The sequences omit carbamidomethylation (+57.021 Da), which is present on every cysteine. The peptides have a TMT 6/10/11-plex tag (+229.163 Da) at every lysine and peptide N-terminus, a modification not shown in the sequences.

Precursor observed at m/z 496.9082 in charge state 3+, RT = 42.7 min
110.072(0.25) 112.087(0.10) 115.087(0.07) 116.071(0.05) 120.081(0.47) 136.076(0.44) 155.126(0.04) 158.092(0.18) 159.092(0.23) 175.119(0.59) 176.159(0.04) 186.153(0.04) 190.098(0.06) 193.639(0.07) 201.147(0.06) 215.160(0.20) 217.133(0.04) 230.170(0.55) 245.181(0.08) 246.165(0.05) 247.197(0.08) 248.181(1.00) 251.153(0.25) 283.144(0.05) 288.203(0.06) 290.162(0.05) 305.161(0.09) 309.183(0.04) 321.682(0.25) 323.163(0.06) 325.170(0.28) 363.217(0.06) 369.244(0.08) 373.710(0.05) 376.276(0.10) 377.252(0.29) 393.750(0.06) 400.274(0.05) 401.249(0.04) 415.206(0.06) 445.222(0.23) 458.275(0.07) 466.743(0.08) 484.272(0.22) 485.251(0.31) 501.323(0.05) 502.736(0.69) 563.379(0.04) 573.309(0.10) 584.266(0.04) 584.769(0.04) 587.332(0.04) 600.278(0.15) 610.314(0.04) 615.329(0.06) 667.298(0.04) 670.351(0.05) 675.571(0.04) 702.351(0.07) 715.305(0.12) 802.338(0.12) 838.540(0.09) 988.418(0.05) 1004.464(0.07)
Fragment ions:
y1 +R: 175.119
y3 +YF: 485.251
y4 +D: 600.278
y5 +D: 715.305
y6 +S: 802.338
y7 +W: 988.418
b1^2 +R: 193.639
b2^2 +D: 251.153
b5^2 +WSD: 445.222
b6 +D: 1004.464
b6^2: 502.736
b7^2 +Y: 584.266
y1-NH3: 158.092
y2-NH3: 305.161
b2-NH3: 484.272
b3-NH3: 670.351
immonium R-NH3: 112.087
immonium F: 120.081
immonium Y: 136.076
immonium W: 159.092
whole tag: 230.170
b7^2 M+1: 584.769
Best hit: RDWSDDYFR - almost certain, 99%
Monoisotopic mass: 1487.6996 Da; Matched intensity: 54%; Bonds covered: 8 of 8; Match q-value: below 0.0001; From protein: Glucose-6-phosphate 1-dehydrogenase (zwf, P29686); Position in protein: 64-72; Taxon: Synechococcus elongatus

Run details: The sample analysed here came from Synechococcus elongatus PCC 7942 = FACHB-805. Digestion protease: trypsin.